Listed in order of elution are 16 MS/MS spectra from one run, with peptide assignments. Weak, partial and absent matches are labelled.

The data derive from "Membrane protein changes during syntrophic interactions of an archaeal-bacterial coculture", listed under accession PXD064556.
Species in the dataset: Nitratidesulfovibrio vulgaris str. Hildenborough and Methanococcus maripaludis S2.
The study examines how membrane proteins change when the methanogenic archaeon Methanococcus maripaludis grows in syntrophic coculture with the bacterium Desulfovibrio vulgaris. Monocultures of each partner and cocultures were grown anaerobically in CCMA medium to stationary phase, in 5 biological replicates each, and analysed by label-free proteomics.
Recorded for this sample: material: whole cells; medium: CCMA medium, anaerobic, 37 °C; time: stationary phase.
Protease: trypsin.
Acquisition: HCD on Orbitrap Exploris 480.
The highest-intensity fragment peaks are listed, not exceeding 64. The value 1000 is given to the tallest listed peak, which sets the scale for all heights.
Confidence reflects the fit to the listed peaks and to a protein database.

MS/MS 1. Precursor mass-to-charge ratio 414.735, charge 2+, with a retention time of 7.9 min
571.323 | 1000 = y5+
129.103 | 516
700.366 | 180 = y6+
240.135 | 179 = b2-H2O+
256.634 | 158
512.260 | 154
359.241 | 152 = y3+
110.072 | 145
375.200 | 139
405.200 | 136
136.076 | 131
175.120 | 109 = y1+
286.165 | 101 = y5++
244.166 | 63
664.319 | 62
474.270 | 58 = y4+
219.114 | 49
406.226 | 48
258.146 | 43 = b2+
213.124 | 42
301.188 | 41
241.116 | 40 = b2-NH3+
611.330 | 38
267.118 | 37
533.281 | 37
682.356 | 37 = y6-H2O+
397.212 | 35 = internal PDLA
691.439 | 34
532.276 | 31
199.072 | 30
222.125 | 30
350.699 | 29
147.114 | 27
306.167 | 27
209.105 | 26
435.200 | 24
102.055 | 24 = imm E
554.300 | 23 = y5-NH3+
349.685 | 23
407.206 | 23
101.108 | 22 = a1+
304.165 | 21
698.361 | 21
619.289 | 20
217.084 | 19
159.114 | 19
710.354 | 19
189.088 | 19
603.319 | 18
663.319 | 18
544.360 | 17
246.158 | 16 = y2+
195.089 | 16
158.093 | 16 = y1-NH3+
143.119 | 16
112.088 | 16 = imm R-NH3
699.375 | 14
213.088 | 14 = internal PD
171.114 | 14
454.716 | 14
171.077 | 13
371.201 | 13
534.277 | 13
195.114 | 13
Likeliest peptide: KEPDLAR
Match confidence: very high

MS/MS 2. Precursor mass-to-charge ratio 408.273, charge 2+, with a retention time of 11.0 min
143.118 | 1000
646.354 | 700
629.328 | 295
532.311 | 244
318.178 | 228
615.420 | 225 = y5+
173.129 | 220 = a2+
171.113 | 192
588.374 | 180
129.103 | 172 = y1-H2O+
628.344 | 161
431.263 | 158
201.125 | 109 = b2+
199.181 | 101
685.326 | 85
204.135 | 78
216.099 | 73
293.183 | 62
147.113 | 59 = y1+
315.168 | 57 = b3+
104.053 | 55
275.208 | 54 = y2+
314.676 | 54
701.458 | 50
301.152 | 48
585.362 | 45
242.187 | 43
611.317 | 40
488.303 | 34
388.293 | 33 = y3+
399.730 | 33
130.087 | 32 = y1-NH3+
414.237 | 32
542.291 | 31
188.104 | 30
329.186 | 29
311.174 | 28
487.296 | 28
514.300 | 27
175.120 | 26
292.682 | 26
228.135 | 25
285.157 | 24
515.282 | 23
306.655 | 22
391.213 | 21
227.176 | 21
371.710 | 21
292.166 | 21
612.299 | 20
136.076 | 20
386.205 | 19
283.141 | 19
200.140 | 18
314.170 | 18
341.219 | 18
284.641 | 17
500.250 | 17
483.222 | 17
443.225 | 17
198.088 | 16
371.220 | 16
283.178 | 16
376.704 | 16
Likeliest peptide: SINLLKK
Match confidence: very low
Not ruled out: TVNILKK (very low); TVNLLKK (very low)

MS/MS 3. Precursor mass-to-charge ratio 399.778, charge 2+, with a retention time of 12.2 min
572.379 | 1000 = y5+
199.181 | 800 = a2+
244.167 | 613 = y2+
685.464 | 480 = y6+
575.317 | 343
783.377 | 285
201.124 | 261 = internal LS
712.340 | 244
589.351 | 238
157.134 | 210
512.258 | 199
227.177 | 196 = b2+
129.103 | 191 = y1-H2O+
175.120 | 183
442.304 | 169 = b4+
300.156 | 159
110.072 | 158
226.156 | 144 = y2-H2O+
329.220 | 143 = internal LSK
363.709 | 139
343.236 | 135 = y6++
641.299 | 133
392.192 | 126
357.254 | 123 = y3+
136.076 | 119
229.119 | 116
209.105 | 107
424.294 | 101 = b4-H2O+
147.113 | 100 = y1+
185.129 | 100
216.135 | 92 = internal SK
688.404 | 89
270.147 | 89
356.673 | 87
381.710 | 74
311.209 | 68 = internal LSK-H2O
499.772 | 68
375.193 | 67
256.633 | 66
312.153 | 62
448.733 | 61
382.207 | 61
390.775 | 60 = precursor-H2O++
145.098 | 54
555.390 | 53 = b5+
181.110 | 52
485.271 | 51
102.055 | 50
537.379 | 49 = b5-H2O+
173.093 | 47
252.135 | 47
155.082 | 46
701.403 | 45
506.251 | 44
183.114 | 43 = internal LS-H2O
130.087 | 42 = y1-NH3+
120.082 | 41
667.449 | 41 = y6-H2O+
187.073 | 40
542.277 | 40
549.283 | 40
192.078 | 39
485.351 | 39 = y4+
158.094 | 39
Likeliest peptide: LLSKLPK
Match confidence: high
Further peaks fit a co-eluting peptide: LADLAAEHAER (3+, m/z 399.21): y1+ 175.120, b2+ 185.129, b3+ 300.156, y4+ 512.258, y5+ 641.299, y6+ 712.340, y7+ 783.377

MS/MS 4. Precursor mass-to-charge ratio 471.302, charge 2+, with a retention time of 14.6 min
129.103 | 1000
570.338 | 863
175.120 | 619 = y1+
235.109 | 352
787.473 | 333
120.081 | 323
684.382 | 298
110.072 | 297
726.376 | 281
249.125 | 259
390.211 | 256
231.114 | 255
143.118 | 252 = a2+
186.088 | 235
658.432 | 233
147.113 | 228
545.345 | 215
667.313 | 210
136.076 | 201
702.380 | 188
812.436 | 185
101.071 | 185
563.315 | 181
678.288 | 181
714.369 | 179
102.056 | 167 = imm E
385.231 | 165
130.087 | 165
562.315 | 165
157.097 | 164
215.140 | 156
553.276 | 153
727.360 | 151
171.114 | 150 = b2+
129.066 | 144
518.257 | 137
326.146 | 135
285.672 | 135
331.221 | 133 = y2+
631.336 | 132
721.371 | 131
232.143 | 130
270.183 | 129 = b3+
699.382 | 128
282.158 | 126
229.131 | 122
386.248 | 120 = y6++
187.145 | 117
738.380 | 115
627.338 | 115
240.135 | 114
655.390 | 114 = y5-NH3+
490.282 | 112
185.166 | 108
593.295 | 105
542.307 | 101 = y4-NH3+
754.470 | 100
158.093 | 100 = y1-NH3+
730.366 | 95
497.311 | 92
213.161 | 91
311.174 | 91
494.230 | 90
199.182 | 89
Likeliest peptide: GIVLVERR
Match confidence: high

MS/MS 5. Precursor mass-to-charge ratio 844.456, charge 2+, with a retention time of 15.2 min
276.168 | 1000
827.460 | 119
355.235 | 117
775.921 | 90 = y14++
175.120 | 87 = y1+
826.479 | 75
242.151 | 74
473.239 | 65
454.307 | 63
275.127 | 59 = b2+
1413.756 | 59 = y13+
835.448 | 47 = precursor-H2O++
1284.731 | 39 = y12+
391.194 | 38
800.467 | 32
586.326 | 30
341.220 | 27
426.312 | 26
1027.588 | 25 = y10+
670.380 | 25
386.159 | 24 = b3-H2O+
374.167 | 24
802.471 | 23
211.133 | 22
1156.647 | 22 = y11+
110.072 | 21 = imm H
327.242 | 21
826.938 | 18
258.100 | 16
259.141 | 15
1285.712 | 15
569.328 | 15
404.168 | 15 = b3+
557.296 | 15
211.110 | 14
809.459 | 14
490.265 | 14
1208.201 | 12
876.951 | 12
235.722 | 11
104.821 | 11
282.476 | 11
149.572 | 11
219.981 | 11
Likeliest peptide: HHEKEAEIVALAGQR
Match confidence: high

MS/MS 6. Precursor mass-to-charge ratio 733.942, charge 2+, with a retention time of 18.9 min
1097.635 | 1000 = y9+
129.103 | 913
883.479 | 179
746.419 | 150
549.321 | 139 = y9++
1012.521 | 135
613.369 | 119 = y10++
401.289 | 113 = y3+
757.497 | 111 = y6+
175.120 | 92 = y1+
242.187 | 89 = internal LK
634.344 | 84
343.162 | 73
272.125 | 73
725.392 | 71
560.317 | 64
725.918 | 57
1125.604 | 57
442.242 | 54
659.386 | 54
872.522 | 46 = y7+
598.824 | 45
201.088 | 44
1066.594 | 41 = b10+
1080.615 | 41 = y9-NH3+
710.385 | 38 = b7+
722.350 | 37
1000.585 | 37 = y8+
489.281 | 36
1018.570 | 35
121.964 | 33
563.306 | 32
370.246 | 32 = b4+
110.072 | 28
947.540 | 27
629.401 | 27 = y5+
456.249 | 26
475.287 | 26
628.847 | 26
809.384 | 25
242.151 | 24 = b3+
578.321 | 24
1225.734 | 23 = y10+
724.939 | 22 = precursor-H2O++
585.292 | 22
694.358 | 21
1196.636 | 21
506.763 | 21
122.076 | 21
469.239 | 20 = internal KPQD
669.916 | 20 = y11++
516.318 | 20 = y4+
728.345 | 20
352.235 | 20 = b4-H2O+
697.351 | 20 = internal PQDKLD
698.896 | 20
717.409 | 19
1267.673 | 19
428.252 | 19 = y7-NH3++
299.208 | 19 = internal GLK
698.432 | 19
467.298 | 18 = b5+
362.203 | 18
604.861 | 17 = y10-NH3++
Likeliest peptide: AGLKPQDKLDIIR
Match confidence: very high
Further peaks fit a co-eluting peptide: AEAALEHSVAGSIGR (2+, m/z 734.39): b2+ 201.088, b3+ 272.125, b4+ 343.162, b5+ 456.249, y5+ 489.281, y6+ 560.317, b6+ 585.292, y7+ 659.386, b7+ 722.350, y8+ 746.419, b8+ 809.384, y9+ 883.479, y10+ 1012.521, y11+ 1125.604, y12+ 1196.636

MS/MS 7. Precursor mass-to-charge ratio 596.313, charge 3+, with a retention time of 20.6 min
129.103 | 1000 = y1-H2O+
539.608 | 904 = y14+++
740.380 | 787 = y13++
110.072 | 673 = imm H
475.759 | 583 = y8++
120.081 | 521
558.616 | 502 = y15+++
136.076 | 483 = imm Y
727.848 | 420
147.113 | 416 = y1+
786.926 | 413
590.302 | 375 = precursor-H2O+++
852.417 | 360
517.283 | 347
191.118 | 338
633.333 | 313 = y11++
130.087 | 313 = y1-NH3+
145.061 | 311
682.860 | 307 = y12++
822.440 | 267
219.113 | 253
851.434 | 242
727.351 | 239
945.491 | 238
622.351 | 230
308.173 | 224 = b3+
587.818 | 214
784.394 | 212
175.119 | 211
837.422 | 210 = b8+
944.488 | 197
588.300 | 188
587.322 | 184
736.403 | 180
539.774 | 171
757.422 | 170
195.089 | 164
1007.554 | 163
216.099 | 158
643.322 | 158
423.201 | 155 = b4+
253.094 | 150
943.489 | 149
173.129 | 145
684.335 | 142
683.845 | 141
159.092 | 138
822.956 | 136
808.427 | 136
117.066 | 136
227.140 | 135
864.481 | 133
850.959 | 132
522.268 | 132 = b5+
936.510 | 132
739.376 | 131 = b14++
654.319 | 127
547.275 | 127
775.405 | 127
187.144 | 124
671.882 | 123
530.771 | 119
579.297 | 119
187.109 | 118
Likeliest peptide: LGHDVSLDGLREQGYK
Match confidence: high

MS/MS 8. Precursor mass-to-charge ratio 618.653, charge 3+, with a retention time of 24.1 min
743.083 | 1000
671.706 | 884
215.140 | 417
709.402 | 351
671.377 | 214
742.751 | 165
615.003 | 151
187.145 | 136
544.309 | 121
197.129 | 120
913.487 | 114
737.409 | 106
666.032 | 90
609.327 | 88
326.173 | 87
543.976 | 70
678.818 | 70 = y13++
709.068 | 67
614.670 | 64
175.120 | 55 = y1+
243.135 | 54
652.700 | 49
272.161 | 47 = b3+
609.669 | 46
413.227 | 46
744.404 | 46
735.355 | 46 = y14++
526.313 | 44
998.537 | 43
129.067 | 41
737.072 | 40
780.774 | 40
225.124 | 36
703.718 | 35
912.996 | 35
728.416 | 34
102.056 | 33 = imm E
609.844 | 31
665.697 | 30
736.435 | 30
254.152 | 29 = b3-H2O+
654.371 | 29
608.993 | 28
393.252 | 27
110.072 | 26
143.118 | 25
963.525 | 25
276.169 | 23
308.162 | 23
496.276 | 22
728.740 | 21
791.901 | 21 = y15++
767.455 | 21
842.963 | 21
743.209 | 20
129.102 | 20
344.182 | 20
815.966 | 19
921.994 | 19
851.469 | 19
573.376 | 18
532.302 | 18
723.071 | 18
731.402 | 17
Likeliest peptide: ATVLISGESGTGKEMFAR
Match confidence: low
Further peaks fit a co-eluting peptide: EITIGIPDRHGRNEILQIHTR (4+, m/z 617.85): b2+ 243.135, y2+ 276.169, b3+ 344.182, y3+ 413.227, y4+ 526.313, y5+ 654.371, y6+ 767.455

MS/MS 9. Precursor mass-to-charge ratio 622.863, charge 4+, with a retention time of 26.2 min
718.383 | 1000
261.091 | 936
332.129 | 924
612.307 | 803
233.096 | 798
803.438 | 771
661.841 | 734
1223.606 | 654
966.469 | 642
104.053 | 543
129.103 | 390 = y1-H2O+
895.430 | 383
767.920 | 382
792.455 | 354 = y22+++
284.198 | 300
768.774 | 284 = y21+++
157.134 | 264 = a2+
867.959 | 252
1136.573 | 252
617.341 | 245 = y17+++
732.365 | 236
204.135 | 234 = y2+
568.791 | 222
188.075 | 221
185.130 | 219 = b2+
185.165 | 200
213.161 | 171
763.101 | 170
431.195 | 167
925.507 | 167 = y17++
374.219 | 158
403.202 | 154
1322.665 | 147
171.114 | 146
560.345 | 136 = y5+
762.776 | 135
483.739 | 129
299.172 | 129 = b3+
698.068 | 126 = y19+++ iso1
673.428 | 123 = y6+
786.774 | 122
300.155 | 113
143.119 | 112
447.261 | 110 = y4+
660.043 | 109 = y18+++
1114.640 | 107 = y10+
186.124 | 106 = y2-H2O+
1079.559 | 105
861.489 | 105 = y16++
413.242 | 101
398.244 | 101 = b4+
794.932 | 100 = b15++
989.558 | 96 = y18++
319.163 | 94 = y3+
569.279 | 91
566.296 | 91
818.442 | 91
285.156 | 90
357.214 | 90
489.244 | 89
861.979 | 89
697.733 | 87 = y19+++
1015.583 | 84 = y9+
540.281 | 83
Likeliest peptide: IANVLKQSGTAYKVDVQLLKDGK
Match confidence: very high

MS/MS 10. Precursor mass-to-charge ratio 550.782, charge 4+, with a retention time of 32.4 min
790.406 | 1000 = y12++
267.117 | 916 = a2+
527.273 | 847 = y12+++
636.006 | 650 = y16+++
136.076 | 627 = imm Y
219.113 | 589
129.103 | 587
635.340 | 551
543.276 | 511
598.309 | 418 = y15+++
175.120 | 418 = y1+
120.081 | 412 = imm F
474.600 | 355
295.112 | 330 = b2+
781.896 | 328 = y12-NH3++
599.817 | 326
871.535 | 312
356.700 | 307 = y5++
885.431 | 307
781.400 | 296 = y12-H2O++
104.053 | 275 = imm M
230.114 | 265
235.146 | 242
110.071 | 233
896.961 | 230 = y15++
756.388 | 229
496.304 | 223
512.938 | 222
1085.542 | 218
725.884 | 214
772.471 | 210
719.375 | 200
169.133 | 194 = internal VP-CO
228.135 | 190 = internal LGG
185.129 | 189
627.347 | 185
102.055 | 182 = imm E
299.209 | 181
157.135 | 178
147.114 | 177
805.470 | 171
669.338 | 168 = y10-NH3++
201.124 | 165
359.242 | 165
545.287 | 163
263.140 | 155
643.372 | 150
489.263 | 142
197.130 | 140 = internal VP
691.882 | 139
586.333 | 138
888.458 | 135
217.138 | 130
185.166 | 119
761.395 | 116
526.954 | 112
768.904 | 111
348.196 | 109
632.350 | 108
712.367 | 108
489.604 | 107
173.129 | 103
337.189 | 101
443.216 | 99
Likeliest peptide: YMLGGVPQELREDSFFRR
Match confidence: high

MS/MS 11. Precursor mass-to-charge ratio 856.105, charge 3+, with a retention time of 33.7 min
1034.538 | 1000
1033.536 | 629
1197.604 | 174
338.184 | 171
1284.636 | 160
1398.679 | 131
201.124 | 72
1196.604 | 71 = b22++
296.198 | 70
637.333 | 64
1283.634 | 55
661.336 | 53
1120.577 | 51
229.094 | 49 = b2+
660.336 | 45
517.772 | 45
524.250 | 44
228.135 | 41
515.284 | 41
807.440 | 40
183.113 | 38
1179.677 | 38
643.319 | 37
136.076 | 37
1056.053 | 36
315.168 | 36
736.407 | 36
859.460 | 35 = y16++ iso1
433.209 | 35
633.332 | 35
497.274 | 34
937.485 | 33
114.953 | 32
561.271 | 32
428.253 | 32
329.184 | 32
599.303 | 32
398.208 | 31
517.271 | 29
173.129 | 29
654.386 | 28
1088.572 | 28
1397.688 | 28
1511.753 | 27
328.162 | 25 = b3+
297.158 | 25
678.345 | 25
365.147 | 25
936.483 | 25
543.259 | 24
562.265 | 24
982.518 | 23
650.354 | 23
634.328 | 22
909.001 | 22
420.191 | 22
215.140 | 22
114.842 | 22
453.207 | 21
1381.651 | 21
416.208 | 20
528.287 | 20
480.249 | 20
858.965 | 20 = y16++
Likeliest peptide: NNVEFM[Oxidation]VADEASLKALKEDLASR
Match confidence: low
Further peaks fit a co-eluting peptide: VTLNSYPEAVIADYR (2+, m/z 855.94): b2+ 201.124, y2+ 338.184, b4+ 428.253, y3+ 453.207, b5+ 515.284, y4+ 524.250, y5+ 637.333, b6+ 678.345, y7+ 807.440, y8+ 936.483, y9+ 1033.536, y11+ 1283.634

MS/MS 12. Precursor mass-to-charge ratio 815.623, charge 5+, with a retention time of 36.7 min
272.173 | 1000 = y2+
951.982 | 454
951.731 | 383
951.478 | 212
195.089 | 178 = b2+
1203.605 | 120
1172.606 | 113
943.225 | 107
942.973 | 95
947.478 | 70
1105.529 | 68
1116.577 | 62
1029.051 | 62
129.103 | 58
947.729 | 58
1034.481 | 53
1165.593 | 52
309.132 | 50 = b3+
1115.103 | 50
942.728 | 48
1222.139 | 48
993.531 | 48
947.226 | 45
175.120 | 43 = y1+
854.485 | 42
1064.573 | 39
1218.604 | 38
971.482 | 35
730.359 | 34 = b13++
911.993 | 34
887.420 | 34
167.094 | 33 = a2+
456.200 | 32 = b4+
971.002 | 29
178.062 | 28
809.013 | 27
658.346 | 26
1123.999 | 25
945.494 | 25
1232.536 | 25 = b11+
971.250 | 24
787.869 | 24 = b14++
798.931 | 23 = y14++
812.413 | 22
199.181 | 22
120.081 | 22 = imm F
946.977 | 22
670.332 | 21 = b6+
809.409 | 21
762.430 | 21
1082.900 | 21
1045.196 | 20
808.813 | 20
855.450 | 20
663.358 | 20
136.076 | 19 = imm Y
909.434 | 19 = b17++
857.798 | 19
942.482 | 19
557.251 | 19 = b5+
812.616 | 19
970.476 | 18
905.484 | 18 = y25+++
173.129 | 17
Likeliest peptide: GHNFTLNADFDKVDTAAYDALVVPGGRAPEYIRLDPR
Match confidence: high
Further peaks fit a co-eluting peptide: LLSVLAFNDPDAEVK (2+, m/z 815.94): y6+ 658.346, y8+ 887.420, y9+ 1034.481, y11+ 1218.604

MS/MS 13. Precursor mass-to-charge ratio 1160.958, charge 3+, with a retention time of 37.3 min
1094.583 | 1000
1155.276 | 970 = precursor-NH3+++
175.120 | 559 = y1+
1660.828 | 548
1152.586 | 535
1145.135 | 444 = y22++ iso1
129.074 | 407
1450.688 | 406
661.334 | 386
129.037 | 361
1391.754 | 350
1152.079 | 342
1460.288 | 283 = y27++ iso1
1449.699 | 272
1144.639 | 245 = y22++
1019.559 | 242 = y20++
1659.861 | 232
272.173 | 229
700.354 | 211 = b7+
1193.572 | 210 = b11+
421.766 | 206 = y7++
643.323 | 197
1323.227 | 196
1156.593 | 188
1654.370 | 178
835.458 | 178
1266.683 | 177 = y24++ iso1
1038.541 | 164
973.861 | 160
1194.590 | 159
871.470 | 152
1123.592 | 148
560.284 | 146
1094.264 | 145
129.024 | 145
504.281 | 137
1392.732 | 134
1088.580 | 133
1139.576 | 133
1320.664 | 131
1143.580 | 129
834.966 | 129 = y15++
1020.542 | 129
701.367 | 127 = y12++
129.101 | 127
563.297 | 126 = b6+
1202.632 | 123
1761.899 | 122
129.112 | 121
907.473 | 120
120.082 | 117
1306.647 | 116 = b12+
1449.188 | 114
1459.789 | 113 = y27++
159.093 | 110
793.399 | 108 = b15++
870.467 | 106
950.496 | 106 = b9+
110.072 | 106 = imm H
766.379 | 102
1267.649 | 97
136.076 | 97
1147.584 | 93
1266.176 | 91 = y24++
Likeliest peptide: LSPAGHHHIQDLHAAGGIPAVMAELDRIGLIDR
Match confidence: high
Further peaks fit a co-eluting peptide: SKWSATPLPADVTAEFDTLDR (2+, m/z 1160.58): y4+ 504.281, b5+ 560.284, b6+ 661.334, y6+ 766.379, b8+ 871.470

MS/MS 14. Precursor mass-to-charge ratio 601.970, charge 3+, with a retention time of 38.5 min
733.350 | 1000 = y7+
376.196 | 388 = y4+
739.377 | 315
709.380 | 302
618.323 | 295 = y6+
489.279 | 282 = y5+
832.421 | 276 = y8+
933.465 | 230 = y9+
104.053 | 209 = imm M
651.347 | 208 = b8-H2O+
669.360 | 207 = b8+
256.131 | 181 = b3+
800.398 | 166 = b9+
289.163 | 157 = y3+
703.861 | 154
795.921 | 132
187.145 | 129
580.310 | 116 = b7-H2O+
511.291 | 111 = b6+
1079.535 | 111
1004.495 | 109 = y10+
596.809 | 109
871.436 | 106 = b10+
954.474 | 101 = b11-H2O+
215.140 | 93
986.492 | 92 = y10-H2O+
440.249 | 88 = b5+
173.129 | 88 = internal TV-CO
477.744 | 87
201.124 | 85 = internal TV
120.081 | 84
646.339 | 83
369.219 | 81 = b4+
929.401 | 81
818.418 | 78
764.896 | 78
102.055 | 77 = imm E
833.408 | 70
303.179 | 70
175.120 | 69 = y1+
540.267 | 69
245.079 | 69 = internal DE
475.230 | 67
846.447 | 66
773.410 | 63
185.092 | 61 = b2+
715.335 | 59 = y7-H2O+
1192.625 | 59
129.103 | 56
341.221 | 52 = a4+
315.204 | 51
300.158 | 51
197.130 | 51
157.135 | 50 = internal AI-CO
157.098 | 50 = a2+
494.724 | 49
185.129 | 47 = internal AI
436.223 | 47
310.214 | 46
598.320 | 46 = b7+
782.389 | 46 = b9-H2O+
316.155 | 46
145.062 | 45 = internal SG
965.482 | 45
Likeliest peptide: SPAIAASAMATVDELSGGR
Match confidence: very high

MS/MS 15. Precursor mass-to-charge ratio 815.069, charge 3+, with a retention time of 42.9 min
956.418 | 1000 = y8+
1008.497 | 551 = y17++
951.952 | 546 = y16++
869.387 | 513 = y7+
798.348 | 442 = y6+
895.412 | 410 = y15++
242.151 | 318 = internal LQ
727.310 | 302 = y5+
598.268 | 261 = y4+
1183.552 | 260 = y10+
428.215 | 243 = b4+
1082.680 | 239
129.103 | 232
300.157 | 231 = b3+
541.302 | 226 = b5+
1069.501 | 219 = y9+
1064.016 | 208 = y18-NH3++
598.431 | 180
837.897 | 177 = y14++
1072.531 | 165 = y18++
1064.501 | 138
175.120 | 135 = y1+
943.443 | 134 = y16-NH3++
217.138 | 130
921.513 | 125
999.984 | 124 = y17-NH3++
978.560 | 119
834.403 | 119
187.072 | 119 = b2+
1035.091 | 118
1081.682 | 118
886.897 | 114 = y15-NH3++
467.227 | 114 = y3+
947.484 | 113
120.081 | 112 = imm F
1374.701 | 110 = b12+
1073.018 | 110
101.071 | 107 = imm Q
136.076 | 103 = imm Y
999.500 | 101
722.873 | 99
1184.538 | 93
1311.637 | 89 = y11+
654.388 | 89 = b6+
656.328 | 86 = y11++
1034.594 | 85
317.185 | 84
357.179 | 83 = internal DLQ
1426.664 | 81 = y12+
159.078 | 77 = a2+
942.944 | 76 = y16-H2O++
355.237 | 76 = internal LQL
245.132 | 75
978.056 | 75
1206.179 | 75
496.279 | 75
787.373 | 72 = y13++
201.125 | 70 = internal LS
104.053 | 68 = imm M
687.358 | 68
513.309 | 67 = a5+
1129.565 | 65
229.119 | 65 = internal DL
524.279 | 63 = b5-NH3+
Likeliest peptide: ADLQLLDTFDKNLSAAEMYER
Match confidence: very high

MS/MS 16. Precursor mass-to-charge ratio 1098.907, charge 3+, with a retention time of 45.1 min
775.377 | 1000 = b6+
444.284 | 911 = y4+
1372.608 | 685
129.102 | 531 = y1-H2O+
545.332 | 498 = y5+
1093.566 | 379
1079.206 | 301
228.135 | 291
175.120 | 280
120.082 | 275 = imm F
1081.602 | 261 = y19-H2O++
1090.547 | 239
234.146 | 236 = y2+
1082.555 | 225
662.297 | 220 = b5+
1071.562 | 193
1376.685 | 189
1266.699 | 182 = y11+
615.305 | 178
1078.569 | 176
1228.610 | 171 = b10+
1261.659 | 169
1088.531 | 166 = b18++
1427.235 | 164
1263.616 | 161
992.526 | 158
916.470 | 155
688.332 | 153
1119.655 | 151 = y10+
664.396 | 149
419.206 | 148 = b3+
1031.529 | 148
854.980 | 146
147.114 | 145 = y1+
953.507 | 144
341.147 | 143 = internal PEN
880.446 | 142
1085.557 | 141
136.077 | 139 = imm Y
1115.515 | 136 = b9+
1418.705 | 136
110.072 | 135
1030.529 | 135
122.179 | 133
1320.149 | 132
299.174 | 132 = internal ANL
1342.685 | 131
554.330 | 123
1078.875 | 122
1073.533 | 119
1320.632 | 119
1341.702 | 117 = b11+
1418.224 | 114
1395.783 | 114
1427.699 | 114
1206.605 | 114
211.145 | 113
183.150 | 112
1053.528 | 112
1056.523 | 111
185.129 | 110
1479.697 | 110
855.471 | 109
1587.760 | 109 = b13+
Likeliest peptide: RFDNEIPENILMDANQKFYANLITPLSK
Match confidence: high